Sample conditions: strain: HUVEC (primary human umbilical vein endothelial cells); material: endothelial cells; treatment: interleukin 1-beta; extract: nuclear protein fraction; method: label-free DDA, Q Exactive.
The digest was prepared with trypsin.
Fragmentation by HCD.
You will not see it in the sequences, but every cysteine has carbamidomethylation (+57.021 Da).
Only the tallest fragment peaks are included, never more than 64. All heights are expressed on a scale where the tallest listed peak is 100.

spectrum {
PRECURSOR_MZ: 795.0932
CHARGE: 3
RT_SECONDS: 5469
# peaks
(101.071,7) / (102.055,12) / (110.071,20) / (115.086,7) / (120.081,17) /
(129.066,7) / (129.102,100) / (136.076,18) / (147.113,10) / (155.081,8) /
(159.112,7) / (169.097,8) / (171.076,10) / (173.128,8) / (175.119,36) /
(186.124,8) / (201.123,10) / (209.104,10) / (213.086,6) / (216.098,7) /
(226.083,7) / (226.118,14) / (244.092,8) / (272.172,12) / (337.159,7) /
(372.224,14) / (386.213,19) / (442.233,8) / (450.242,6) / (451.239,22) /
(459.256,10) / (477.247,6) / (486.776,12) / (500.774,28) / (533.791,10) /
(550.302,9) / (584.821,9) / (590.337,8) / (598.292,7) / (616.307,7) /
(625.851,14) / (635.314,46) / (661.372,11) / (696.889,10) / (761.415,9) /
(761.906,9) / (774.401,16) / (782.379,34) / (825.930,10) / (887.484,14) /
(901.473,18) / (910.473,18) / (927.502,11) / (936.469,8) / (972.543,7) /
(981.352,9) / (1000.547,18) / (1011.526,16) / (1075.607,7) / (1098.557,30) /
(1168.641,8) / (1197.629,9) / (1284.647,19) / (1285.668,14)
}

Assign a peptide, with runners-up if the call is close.
KSREDLTAVVSVSTKFPAYER - almost certain, 99%

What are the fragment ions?
imm(E): 102.055
imm(F): 120.081
imm(Y): 136.076
int PA: 169.097
y(1): 175.119
b(8)-H2O++: 442.233
b(8)++: 451.239
b(9)++: 500.774
b(10)++: 550.302
b(11)-H2O++: 584.821
b(5)-H2O: 598.292
b(5): 616.307
y(5): 635.314
y(6): 782.379
b(8): 901.473
y(7): 910.473
a(9): 972.543
b(9): 1000.547
y(8): 1011.526
y(9): 1098.557
b(11)-H2O: 1168.641
y(10): 1197.629
y(11): 1284.647

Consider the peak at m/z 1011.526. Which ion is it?
That's y(8) at m/z 1011.526, in other words the last 8 residues (TKFPAYER), charge 1+.

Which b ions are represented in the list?
b5, b8, b9 and b10.

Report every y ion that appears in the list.
y1, y5, y6, y7, y8, y9, y10 and y11.